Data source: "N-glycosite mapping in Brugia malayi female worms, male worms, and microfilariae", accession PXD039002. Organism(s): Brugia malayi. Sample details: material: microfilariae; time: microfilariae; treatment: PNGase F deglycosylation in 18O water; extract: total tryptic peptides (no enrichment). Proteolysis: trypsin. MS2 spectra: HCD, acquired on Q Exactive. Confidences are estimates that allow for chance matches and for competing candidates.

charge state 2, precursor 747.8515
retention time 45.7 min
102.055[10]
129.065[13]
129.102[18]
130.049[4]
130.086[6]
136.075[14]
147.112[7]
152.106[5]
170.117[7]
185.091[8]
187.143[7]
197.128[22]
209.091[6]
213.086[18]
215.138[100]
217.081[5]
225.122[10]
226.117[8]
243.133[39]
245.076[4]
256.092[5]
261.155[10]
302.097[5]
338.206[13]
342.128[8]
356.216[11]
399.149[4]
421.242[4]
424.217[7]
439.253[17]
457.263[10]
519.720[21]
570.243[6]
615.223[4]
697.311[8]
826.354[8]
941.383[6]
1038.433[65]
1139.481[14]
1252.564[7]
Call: EILTPDEGSEYNK 99%
Elemental formula: C64H99N15O26
Calculated mass: 1493.6886 Da
Observed mass: 1493.688 Da
Peaks accounted for: 102.055 (a1), 129.102 (y1-H2O), 130.086 (y1-NH3), 136.075 (imm(Y)), 147.112 (y1), 185.091 (internal PD-CO), 213.086 (internal PD), 215.138 (a2), 217.081 (internal SE), 225.122 (b2-H2O), 243.133 (b2), 245.076 (internal DE), 261.155 (y2), 302.097 (internal DEG), 338.206 (b3-H2O), 342.128 (internal PDE), 356.216 (b3), 399.149 (internal PDEG), 424.217 (y3), 439.253 (b4-H2O), 457.263 (b4), 519.720 (y9++), 570.243 (y10++), 615.223 (internal PDEGSE), 697.311 (y6), 826.354 (y7), 941.383 (y8), 1038.433 (y9), 1139.481 (y10), 1252.564 (y11)